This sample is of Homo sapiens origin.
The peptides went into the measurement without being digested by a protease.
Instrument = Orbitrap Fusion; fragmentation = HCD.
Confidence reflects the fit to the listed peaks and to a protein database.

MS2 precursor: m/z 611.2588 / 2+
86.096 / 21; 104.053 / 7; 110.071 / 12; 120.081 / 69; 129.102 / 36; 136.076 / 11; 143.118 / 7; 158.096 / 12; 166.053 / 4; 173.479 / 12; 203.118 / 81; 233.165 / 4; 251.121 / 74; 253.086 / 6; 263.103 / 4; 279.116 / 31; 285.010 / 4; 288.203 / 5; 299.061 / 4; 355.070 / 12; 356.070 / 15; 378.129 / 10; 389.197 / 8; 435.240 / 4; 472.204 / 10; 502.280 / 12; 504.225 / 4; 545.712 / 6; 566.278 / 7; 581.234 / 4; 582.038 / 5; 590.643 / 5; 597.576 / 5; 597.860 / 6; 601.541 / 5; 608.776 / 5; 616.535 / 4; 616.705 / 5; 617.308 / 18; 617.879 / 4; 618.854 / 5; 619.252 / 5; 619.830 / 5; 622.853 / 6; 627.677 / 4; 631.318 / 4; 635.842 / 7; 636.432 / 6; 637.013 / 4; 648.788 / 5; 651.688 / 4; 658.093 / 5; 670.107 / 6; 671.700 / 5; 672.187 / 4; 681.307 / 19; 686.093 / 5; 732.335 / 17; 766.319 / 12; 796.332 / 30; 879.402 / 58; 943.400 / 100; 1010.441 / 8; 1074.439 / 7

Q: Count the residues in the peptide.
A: Length: 9 residues.

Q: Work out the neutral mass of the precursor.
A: Computed: 1220.503 Da. Method: (m/z − 1.00728) × 2.

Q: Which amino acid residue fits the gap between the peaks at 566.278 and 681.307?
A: Observed difference: 115.029. Matching residue: aspartate (D). Residue mass: 115.027.

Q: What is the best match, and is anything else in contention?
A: FMFDDMM[Oxidation]RI
Probability correct: 0.90
Runners-up: FMFDDM[Oxidation]MRI - 0.10
Too few site-determining ions to place the modification firmly.

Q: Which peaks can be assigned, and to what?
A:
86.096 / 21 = imm L/I; 104.053 / 7 = imm M; 110.071 / 12 = ?; 120.081 / 69 = imm F; 129.102 / 36 = ?; 136.076 / 11 = ?; 143.118 / 7 = ?; 158.096 / 12 = ?; 166.053 / 4 = ?; 173.479 / 12 = ?; 203.118 / 81 = ?; 233.165 / 4 = ?; 251.121 / 74 = a2; 253.086 / 6 = ?; 263.103 / 4 = internal FD; 279.116 / 31 = b2; 285.010 / 4 = ?; 288.203 / 5 = y2; 299.061 / 4 = ?; 355.070 / 12 = ?; 356.070 / 15 = ?; 378.129 / 10 = internal FDD; 389.197 / 8 = ?; 435.240 / 4 = y3; 472.204 / 10 = y7++; 502.280 / 12 = y4-CH4SO; 504.225 / 4 = ?; 545.712 / 6 = b8++; 566.278 / 7 = y4; 581.234 / 4 = ?; 582.038 / 5 = ?; 590.643 / 5 = ?; 597.576 / 5 = ?; 597.860 / 6 = ?; 601.541 / 5 = ?; 608.776 / 5 = ?; 616.535 / 4 = ?; 616.705 / 5 = ?; 617.308 / 18 = y5-CH4SO; 617.879 / 4 = ?; 618.854 / 5 = ?; 619.252 / 5 = ?; 619.830 / 5 = ?; 622.853 / 6 = ?; 627.677 / 4 = ?; 631.318 / 4 = ?; 635.842 / 7 = ?; 636.432 / 6 = ?; 637.013 / 4 = ?; 648.788 / 5 = ?; 651.688 / 4 = ?; 658.093 / 5 = ?; 670.107 / 6 = ?; 671.700 / 5 = ?; 672.187 / 4 = ?; 681.307 / 19 = y5; 686.093 / 5 = ?; 732.335 / 17 = y6-CH4SO; 766.319 / 12 = ?; 796.332 / 30 = y6; 879.402 / 58 = y7-CH4SO; 943.400 / 100 = y7; 1010.441 / 8 = y8-CH4SO; 1074.439 / 7 = y8

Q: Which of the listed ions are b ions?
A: b2 and b8.

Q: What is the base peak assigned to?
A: Peak m/z 943.400 -> y7: the last 7 residues (FDDMMRI), charge 1+.

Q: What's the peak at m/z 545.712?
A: That peak, m/z 545.712, is b8++: the first 8 residues (FMFDDMMR), charge 2+.